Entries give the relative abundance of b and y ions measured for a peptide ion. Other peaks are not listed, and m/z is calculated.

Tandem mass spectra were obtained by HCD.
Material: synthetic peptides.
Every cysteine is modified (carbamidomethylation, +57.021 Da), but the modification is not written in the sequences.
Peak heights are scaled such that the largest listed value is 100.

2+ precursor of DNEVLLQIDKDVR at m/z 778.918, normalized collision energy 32
  175.12  9 = y1+
  230.08  36 = b2+
  274.19  100 = y2+
  359.12  88 = b3+
  373.21  1 = y6++
  389.21  5 = y3+
  437.24  2 = y7++
  458.19  43 = b4+
  493.79  6 = y8++
  517.31  20 = y4+
  550.33  10 = y9++
  571.27  17 = b5+
  599.86  8 = y10++
  632.34  15 = y5+
  642.33  1 = b11++
  664.38  4 = y11++
  684.36  6 = b6+
  721.40  3 = y12++
  745.42  22 = y6+
  812.41  2 = b7+
  873.48  38 = y7+
  986.56  50 = y8+
  1040.53  1 = b9+
  1099.65  49 = y9+
  1168.62  1 = b10+
  1198.72  10 = y10+
  1283.65  12 = b11+
  1327.76  2 = y11+
  1382.72  1 = b12+

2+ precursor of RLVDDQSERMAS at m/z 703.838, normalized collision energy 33
  106.05  3 = y1+
  177.09  8 = y2+
  270.19  6 = b2+
  308.13  3 = y3+
  364.19  2 = b6++
  369.26  12 = b3+
  464.23  25 = y4+
  484.29  99 = b4+
  550.28  49 = b9++
  593.27  7 = y5+
  599.31  100 = b5+
  615.80  15 = b10++
  651.32  36 = b11++
  680.30  7 = y6+
  727.37  15 = b6+
  808.36  80 = y7+
  814.41  12 = b7+
  923.39  78 = y8+
  943.45  18 = b8+
  1038.42  15 = y9+
  1137.48  11 = y10+
  1250.57  15 = y11+

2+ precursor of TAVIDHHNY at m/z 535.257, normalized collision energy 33
  173.09  100 = b2+
  182.08  12 = y1+
  272.16  34 = b3+
  296.12  7 = y2+
  343.14  3 = y5++
  399.68  6 = y6++
  433.18  52 = y3+
  444.72  7 = b8++
  449.21  23 = y7++
  484.73  10 = y8++
  570.24  37 = y4+
  685.27  43 = y5+
  774.39  5 = b7+
  798.35  58 = y6+
  897.42  44 = y7+
  968.46  5 = y8+

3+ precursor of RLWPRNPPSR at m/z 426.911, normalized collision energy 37
  175.12  94 = y1+
  228.63  15 = y4++
  262.15  6 = y2+
  270.19  20 = b2+
  355.22  33 = b5++
  359.20  43 = y3+
  412.23  74 = y7++
  412.24  74 = b6++
  456.26  100 = y4+
  460.76  6 = b7++
  505.27  27 = y8++
  509.29  6 = b8++
  552.81  10 = b9++
  561.81  38 = y9++

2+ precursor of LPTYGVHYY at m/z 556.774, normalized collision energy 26
  182.08  2 = y1+
  211.14  10 = b2+
  312.19  3 = b3+
  345.14  10 = y2+
  384.71  7 = b7++
  401.18  1 = y6++
  451.71  4 = y7++
  466.24  8 = b8++
  475.26  4 = b4+
  482.20  6 = y3+
  500.23  100 = y8++
  581.27  1 = y4+
  631.34  1 = b6+
  638.29  13 = y5+
  768.40  11 = b7+
  801.36  16 = y6+
  902.40  29 = y7+
  931.47  1 = b8+
  999.46  17 = y8+

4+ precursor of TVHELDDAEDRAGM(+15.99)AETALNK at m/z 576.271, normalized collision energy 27
  147.11  6 = y1+
  201.12  5 = b2+
  223.14  1 = y4++
  234.12  1 = b4++
  261.16  23 = y2+
  273.67  6 = y5++
  338.18  14 = b3+
  338.19  14 = y6++
  348.17  10 = b6++
  373.71  1 = y7++
  374.24  20 = y3+
  405.69  24 = b7++
  441.20  11 = b8++
  445.28  27 = y4+
  447.22  3 = y8++
  467.22  15 = b4+
  470.55  5 = b13+++
  505.72  5 = b9++
  519.56  10 = b14+++
  543.24  1 = b15+++
  546.32  100 = y5+
  580.31  14 = b5+
  589.30  6 = y11++
  619.94  5 = b17+++
  641.29  6 = b11++
  646.82  48 = y12++
  675.37  17 = y6+
  676.81  7 = b12++
  695.34  22 = b6+
  701.32  5 = y19+++
  705.32  52 = b13++
  711.34  76 = y13++
  719.32  2 = b20+++
  746.40  17 = y7+
  746.86  21 = y14++
  778.84  58 = b14++
  804.37  10 = y15++
  810.36  47 = b7+
  814.35  40 = b15++
  861.88  2 = y16++
  878.88  10 = b16++
  881.40  20 = b8+
  929.40  1 = b17++
  964.92  1 = b18++
  1010.44  1 = b9+
  1125.47  1 = b10+

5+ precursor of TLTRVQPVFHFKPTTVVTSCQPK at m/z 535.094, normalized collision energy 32
  147.11  11 = y1+
  215.14  21 = b2+
  244.17  38 = y2+
  310.15  5 = y5++
  350.21  16 = b6++
  360.67  9 = y6++
  372.22  4 = y3+
  398.74  9 = b7++
  448.27  4 = b8++
  532.25  19 = y4+
  590.34  13 = b10++
  618.35  5 = b16+++
  619.29  50 = y5+
  663.87  9 = b11++
  699.41  17 = b6+
  720.33  100 = y6+
  727.92  7 = b12++
  819.40  23 = y7+
  826.97  6 = b14++
  877.49  9 = b15++
  895.54  9 = b8+
  927.03  6 = b16++
  1042.60  6 = b9+

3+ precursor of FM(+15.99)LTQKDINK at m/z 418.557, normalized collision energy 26
  147.11  23 = y1+
  261.16  22 = y2+
  295.11  44 = b2+
  309.18  7 = y5++
  373.21  4 = y6++
  374.24  30 = y3+
  408.20  13 = b3+
  423.74  44 = y7++
  440.72  14 = b7++
  480.28  100 = y8++
  489.27  52 = y4+
  497.26  2 = b8++
  509.24  7 = b4+
  553.80  92 = y9++
  617.36  26 = y5+
  637.30  2 = b5+
  745.42  16 = y6+
  846.47  23 = y7+
  880.42  7 = b7+